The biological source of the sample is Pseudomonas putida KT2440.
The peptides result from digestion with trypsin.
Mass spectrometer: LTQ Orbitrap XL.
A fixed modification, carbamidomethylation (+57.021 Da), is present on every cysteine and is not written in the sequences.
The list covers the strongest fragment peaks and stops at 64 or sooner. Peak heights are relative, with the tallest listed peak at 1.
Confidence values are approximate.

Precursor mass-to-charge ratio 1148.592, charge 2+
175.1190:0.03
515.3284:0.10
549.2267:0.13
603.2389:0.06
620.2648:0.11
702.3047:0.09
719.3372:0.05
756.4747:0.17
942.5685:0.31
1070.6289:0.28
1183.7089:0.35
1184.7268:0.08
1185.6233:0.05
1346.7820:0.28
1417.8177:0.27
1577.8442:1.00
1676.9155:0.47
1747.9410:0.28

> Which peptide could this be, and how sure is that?
YAENAAVCAYLQSVQLNLLR [secure]

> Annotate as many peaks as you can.
1577.8442 [y13]; 1676.9155 [y14]; 1183.7089 [y10]; 942.5685 [y8]; 1070.6289 [y9]; 1747.9410 [y15]; 1346.7820 [y11]; 1417.8177 [y12]; 756.4747 [y6]; 549.2267 [b5]; 620.2648 [b6]; 515.3284 [y4]; 702.3047 [b7-NH3]; 603.2389 [b6-NH3]; 719.3372 [b7]; 175.1190 [y1]

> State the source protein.
endopeptidase La (PP_0680, Q88Q18), residues 261 to 280.

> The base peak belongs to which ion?
The signal at m/z 1577.8442 corresponds to y13, namely the last 13 residues (CAYLQSVQLNLLR), charge 1+.